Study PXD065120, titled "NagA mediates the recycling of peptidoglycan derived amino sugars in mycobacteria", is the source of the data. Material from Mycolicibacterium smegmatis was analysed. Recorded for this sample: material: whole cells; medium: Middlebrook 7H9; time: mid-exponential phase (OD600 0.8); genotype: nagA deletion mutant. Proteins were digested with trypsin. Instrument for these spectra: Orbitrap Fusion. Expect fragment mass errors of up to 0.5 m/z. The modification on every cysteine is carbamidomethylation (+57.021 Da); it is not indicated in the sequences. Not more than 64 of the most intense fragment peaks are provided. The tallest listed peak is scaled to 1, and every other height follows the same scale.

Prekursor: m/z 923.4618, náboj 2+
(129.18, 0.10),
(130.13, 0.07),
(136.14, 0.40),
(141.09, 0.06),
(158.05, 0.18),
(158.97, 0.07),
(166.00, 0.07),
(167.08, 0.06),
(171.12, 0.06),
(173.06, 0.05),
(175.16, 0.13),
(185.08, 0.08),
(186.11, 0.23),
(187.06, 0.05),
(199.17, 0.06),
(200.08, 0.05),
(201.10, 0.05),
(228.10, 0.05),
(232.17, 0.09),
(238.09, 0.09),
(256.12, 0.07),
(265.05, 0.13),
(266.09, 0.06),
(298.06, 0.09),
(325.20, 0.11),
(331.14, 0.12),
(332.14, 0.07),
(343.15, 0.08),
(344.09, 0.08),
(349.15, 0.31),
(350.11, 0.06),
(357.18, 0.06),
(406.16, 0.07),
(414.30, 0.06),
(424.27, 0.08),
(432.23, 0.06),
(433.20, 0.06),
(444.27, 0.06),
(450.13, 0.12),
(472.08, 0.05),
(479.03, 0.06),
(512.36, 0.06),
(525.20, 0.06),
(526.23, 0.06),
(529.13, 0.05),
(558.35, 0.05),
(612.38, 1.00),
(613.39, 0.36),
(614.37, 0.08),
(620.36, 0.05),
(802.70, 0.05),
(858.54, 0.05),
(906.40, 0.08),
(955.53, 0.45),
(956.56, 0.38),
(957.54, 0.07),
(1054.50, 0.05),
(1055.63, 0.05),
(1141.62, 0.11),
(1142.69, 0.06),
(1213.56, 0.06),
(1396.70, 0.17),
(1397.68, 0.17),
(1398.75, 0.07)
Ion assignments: 612.38 [y6], 955.53 [y9], 136.14 [Imm-Y], 613.39 [y6 isotope], 349.15 [b3], 186.11 [b2], 158.05 [a2 or y1-NH3], 1396.70 [y14], 1397.68 [y14 isotope], 175.16 [y1], 450.13 [b4], 331.14 [b3-H2O or y3], 1141.62 [y11], 232.17 [y2], 433.20 [b4-NH3], 1142.69 [y11 isotope], 444.27 [y4], 432.23 [b4-H2O], 350.11 [b3 isotope], 1054.50 [y10], 858.54 [y8]
Leading candidate: NAYTPSASVPMDPAIVGR
Estimated confidence: very high
Molecular formula: C80H128N22O26S
Precursor mass error: -0.0 ppm
Share of listed intensity explained: 57%
Cleavages seen: 11 of 17
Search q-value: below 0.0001
Precursor neutral mass: 1844.909 Da
Order not shown by the fragments: N1-A2, P5-A7, M11-D12, P13-A14, I15-V16